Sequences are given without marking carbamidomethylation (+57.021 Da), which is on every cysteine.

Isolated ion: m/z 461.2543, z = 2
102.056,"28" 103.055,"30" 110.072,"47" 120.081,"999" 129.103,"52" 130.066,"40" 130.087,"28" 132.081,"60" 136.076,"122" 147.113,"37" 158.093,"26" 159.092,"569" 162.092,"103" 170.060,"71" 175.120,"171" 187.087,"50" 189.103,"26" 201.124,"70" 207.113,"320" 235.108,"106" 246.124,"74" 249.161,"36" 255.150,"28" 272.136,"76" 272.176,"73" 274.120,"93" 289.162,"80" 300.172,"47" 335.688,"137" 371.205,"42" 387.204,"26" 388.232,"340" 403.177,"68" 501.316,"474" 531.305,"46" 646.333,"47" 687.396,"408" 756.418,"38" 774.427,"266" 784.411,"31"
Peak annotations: y(1)+ at 175.12; y(2)+ at 289.16; y(3)+ at 388.23; y(4)+ at 501.32; y(5)+ at 687.40; y(6)+ at 774.43; b(2)+ at 235.11; y(1)-NH3+ at 158.09; y(2)-NH3+ at 272.14; y(3)-NH3+ at 371.21; y(5)-NH3++ at 335.69; y(6)-H2O+ at 756.42; b(3)-H2O+ at 403.18; a(2)+ at 207.11; internal-SW-CO at 246.12; internal-WL-CO at 272.18; internal-SW at 274.12; internal-WL at 300.17; internal-SWL at 387.20; imm(F) at 120.08; imm(W) at 159.09
Best hit: FSWLVNR (high)
Formula: C44H64N12O10
Monoisotopic mass: 920.4868 Da
Termini: one end was not made by the enzyme

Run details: Organism: Homo sapiens. Recorded for this sample: strain: SK-MEL-103; material: cells; treatment: bait: FLAG-S-NRAS Q61R; extract: tandem affinity purification (anti-FLAG then S-protein). Proteins were subjected to digestion with trypsin. Mass spectrometer Q Exactive, fragmentation HCD.